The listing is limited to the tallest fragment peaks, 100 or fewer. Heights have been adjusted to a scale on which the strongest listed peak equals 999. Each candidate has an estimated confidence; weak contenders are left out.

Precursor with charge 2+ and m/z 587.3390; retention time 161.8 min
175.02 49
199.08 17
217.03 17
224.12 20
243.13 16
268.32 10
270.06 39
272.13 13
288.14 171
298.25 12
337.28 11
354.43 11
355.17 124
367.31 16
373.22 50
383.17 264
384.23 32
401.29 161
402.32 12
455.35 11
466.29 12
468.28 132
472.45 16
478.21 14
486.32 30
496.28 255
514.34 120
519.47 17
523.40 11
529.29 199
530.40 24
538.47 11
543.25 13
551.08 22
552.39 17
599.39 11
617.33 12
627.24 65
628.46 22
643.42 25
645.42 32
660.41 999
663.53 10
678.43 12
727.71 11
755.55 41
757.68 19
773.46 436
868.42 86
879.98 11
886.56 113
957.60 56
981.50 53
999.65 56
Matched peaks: [(175.02, "y1 +R"), (529.29, "y4 +QLL"), (660.41, "y5 +M"), (773.46, "y6 +I"), (957.60, "y8 +AL"), (514.34, "b5"), (645.42, "b6 +M"), (999.65, "b9 +QLL"), (643.42, "y5-17"), (383.17, "b4-18"), (496.28, "b5-18"), (627.24, "b6-18"), (868.42, "b8-18"), (981.50, "b9-18"), (373.22, "a4"), (486.32, "a5"), (288.14, "b3 or y2"), (401.29, "y3 or b4"), (886.56, "y7 or b8"), (530.40, "y4 13C")]
Rank 1: ESALIMQLLR
Estimated confidence: 0.99
Also possible: none
Formula: C51H92N14O15S | Monoisotopic mass: 1172.6587 Da | Bond coverage: 5 of 9

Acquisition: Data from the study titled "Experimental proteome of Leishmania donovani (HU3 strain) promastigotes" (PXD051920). The sample was sourced from Leishmania donovani. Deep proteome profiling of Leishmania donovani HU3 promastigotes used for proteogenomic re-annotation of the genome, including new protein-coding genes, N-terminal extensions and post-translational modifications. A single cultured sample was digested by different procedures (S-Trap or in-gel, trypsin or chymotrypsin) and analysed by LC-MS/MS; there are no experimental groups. Conditions of this sample: strain: HU3; material: promastigote cells; time: mid-logarithmic growth phase; medium: RPMI with 10% fetal bovine serum and hemin. Digestion protease: trypsin. Acquisition instrument: LTQ Orbitrap Velos. MS2 resolution: low (0.5 m/z tolerance).